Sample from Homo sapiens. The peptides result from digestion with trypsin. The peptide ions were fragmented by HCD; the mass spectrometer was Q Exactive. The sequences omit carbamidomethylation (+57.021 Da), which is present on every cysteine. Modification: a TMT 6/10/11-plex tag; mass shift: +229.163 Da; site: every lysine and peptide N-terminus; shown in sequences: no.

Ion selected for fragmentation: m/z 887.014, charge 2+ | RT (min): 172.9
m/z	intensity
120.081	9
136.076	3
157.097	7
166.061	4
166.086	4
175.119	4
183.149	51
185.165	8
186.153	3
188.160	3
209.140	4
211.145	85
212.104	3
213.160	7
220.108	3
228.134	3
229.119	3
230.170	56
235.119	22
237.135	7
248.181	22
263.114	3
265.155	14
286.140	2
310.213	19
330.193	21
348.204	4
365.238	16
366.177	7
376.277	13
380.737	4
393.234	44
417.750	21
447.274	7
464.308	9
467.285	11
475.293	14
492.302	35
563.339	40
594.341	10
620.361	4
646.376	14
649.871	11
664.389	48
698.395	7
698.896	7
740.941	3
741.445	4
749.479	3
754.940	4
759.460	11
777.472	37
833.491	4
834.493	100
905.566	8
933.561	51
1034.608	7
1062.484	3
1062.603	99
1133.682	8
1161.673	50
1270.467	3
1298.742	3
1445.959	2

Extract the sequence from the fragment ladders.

Precursor record: m/z 887.014 | charge 2+ | neutral mass 1772.013 Da.

y ions read from the C-terminal end; the starting point is water plus a proton (19.018):
y1 166.086: +147.068 = F
y2 265.155: +99.069 = V
y4 475.293: +210.138 = maybe L/I + P; order not shown
Mass difference, last y ion to MH+: 1297.73 = a stretch that the mass alone does not identify

Beginning at a proton (1.007), read the b ions from the N-terminus:
b1 393.234: +392.227 = Y with the terminal +229.16
b2 492.302: +99.068 = V
b3 563.339: +71.037 = A
b4 664.389: +101.050 = T
b5 777.472: +113.083 = L/I
b6 834.493: +57.021 = G
b7 933.561: +99.068 = V
b8 1062.603: +129.042 = E
b9 1161.673: +99.070 = V
b10 1298.742: +137.069 = H

Putting the steps together: YVATLGVEVH[gap 210.138]VF. This is not a full sequence. Mass does not tell L from I, so L stands for either.

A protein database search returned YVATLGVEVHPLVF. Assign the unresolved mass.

210.138 Da is PL, whose residues add up to 210.137.
Its calculated mass is 1772.008 Da, and the precursor gives 1772.013.

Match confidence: 0.99
What each peak is:
120.081: immonium F
136.076: immonium Y
157.097: int. GV
166.086: y(1)
183.149: int. PL-CO
185.165: int. LV-CO
209.140: int. VH-CO
211.145: int. PL
213.160: int. LV
229.119: int. VE
230.170: tag ion
235.119: int. HP
237.135: int. VH
265.155: y(2)
286.140: int. GVE
310.213: int. PLV
348.204: int. HPL
365.238: a(1)
366.177: int. EVH
393.234: b(1)
447.274: int. VHPL
464.308: a(2)
475.293: y(4)
492.302: b(2)
563.339: b(3)
646.376: b(4)-H2O
649.871: b(10)²⁺
664.389: b(4)
698.395: b(11)²⁺
698.896: b(11)²⁺ 13C
749.479: a(5)
754.940: b(12)²⁺
759.460: b(5)-H2O
777.472: b(5)
834.493: b(6)
905.566: a(7)
933.561: b(7)
1034.608: a(8)
1062.603: b(8)
1133.682: a(9)
1161.673: b(9)
1298.742: b(10)